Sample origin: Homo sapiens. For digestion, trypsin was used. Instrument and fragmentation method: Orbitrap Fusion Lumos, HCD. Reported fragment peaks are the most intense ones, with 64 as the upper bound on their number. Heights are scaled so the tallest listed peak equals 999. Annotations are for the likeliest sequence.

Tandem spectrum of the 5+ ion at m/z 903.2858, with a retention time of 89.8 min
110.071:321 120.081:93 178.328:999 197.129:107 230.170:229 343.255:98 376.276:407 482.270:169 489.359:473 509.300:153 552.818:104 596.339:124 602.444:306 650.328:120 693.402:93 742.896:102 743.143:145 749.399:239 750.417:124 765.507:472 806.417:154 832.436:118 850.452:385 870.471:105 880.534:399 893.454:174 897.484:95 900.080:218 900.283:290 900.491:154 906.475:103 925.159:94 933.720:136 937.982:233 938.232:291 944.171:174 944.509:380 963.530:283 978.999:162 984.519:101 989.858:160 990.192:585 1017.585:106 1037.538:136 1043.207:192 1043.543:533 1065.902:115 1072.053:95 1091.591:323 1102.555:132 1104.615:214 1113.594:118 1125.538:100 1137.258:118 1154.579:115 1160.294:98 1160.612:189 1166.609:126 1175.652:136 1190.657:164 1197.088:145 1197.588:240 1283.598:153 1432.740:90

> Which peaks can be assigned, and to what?
Imm-H (110.071) | Imm-F (120.081) | whole tag (230.170) | b1 (343.255) | y1 (376.276) | y2 (489.359) | y6++ (509.300) | y7++ (552.818) | y3 (602.444) | y10++ (693.402) | b5 (749.399) | y11++ (750.417) | y4 (765.507) | b6-H2O (832.436) | b6 (850.452) | b14++ (870.471) | y5 (880.534) | b15-NH3++ (897.484) | y24+++ (925.159) | y25+++ (944.171) | y25+++ isotope (944.509) | b7 (963.530) | y26+++ (989.858) | y6 (1017.585) | b28+++ (1043.207) | b28+++ isotope (1043.543) | b18++ (1072.053) | b8 (1091.591) | y7 (1104.615) | y8 (1175.652) | b9 (1190.657) | b11 (1432.740)

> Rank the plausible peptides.
(+229.16)-LSFGDTLQVQNIHGAFNALGGADRLTSNPLASHDYILK(+229.16) (0.99)

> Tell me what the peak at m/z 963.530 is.
The peak at m/z 963.530 is the ion b7, which here means the first 7 residues (LSFGDTL), charge 1+.

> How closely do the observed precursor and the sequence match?
Using the theoretical m/z of 903.2866, one obtains an error of -0.9 ppm.